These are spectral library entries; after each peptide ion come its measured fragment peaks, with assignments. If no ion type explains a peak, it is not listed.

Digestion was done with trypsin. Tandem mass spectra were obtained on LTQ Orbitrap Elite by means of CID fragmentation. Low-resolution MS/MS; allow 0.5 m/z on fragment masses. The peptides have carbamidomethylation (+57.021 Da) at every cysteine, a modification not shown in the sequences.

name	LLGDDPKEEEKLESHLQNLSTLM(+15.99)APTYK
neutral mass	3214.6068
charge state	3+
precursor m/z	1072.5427
#Mass	abundance	label
508.2	0.366	y(4)
514.2	0.210	b(5)
515.2	0.093	b(5) isotope
579.4	0.167	y(5)
726.3	0.252	y(6)
860.9	0.187	b(15)++ or y(15)++
868.5	0.088	b(8)
901.9	0.653	y(23)+++
917.6	0.352	b(16)++
940.5	0.276	y(8)
941.3	0.124	y(8) isotope
1027.5	0.391	y(9)
1028.6	0.197	y(9) isotope
1138.6	0.099	b(20)++
1189.3	0.219	b(21)++
1245.9	0.125	b(22)++
1254.6	0.306	y(11) or b(11)
1349.9	0.081	b(12)-H2O
1351.9	1.000	y(23)++
1355.1	0.336	b(24)++
1367.6	0.186	b(12)
1382.7	0.334	y(12)
1383.7	0.212	y(12) isotope
1495.8	0.274	y(13)
//
Est. probability: 0.99